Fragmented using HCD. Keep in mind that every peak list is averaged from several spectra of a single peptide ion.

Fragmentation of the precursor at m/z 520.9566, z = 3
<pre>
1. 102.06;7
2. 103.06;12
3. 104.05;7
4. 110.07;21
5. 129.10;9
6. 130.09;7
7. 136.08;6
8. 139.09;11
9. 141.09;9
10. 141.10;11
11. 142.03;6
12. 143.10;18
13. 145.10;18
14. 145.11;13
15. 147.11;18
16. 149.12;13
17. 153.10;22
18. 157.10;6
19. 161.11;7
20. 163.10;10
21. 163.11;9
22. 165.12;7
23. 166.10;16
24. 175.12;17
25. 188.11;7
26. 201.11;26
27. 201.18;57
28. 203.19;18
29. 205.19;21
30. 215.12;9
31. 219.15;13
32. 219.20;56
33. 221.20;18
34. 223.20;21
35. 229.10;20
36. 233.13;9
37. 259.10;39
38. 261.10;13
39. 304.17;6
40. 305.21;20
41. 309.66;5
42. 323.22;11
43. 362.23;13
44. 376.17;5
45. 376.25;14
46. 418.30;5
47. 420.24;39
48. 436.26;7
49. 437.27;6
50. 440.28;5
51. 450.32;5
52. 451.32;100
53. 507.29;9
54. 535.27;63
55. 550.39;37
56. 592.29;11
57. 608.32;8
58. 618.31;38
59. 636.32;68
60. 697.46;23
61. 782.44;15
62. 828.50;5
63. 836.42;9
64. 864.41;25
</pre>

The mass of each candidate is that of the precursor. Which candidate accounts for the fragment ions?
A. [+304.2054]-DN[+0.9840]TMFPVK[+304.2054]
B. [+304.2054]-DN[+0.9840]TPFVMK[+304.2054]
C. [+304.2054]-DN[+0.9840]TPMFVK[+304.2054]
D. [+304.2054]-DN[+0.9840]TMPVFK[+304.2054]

Answer: C ([+304.2054]-DN[+0.9840]TPMFVK[+304.2054]).

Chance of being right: 99%
Peak identities: imm(M) = 104.05, intact tag = 305.21, PMF internal = 376.17, b1 = 420.24, y1 = 451.32, b2 = 535.27, y2 = 550.39, a3 = 608.32, b3-H2O = 618.31, b3 = 636.32, y3 = 697.46, y4 = 828.50, a5 = 836.42, b5 = 864.41